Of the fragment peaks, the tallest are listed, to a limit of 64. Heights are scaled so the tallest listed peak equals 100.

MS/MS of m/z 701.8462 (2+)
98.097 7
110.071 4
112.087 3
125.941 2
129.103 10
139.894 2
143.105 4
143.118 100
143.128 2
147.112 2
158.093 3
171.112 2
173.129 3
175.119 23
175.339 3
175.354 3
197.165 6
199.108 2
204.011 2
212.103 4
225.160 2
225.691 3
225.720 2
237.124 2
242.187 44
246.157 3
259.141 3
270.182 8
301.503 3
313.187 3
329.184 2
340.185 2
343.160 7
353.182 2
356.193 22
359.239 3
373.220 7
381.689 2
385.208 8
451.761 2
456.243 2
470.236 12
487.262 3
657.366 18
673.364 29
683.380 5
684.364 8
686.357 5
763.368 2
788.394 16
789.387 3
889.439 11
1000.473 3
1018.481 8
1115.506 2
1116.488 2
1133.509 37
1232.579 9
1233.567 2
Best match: [Carbamidomethyl]-LVDETNGEELAR
Est. probability: 0.80
Competing matches: anything else 0.20
Precursor neutral mass: 1401.678 Da
Peak identities:
98.097 7 none
110.071 4 none
112.087 3 Imm-R-17
125.941 2 none
129.103 10 none
139.894 2 none
143.105 4 none
143.118 100 a1
143.128 2 none
147.112 2 none
158.093 3 y1-17
171.112 2 b1
173.129 3 none
175.119 23 y1
175.339 3 none
175.354 3 none
197.165 6 none
199.108 2 none
204.011 2 none
212.103 4 none
225.160 2 none
225.691 3 none
225.720 2 none
237.124 2 none
242.187 44 a2
246.157 3 y2
259.141 3 none
270.182 8 b2
301.503 3 none
313.187 3 none
329.184 2 none
340.185 2 none
343.160 7 none
353.182 2 none
356.193 22 none
359.239 3 y3
373.220 7 none
381.689 2 none
385.208 8 b3
451.761 2 none
456.243 2 none
470.236 12 none
487.262 3 none
657.366 18 none
673.364 29 none
683.380 5 none
684.364 8 none
686.357 5 none
763.368 2 none
788.394 16 y7
789.387 3 none
889.439 11 y8
1000.473 3 y9-18
1018.481 8 y9
1115.506 2 y10-18
1116.488 2 y10-17
1133.509 37 y10
1232.579 9 y11
1233.567 2 none

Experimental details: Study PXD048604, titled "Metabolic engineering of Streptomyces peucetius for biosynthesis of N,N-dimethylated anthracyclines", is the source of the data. Taxon: Streptomyces peucetius subsp. caesius. Peptides were generated by digestion with trypsin. Fragmentation: HCD; instrument: Q Exactive HF.